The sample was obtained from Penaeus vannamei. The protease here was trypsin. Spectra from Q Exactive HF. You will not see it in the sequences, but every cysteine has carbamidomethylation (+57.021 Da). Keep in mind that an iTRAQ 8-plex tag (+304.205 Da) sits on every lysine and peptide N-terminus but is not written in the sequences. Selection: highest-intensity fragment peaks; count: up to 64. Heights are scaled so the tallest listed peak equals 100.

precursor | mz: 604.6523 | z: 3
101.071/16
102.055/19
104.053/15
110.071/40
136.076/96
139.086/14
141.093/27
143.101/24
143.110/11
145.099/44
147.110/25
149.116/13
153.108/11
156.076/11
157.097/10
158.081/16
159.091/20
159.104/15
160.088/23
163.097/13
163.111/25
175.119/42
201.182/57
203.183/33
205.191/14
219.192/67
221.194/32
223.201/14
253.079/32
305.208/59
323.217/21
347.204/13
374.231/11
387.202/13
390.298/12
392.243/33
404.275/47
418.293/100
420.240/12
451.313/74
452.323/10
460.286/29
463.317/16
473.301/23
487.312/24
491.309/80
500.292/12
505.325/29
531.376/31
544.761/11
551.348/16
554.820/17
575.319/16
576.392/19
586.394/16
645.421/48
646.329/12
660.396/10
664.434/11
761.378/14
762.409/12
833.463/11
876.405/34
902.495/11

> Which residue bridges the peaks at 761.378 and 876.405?
Observed 115.027, residue mass 115.027, matched to aspartate (D).

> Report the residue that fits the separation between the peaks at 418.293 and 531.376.
Spacing 113.083 -> leucine or isoleucine (L/I), residue mass 113.084.

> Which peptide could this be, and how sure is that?
LINYQDDADLATR (confident)

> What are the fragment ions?
175.119 (y1), 347.204 (y3), 460.286 (y4), 575.319 (y5), 761.378 (y7), 876.405 (y8), 418.293 (b1), 531.376 (b2), 645.421 (b3), 390.298 (a1), 101.071 (Q immonium), 136.076 (Y immonium)

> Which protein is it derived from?
Armadillo segment polarity protein (A0A1N7TAT4), residues 147 to 159 (other genes whose proteins hold it: 2).

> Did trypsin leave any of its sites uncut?
No site was missed.

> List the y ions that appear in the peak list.
y1, y3, y4, y5, y7 and y8.